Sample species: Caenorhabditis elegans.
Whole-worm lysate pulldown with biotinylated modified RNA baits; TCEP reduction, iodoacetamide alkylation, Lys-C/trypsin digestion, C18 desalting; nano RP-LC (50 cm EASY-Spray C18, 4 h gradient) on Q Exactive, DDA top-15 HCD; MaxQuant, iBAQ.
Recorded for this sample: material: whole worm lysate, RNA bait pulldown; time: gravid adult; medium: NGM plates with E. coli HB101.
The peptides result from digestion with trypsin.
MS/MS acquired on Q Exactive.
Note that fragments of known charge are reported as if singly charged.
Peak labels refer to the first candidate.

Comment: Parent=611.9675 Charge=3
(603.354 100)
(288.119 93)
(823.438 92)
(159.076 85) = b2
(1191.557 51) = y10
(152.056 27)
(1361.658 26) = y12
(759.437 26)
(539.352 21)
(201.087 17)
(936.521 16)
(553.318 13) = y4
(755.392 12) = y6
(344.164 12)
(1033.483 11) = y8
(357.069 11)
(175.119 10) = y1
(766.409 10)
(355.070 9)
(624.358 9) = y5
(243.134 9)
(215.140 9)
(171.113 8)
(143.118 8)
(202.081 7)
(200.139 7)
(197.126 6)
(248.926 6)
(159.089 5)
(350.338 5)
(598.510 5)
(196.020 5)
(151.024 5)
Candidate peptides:
#1 ASSNLGLSADYMAHLQR, probability 0.99
Mods: none
Molecular formula: C77H124N24O26S
Matched intensity: 30%
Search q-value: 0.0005
Protein: Mediator of RNA polymerase II transcription subunit 17 (mdt-17, Q9NAL4)
Position in protein: 193-209
Taxon: Caenorhabditis elegans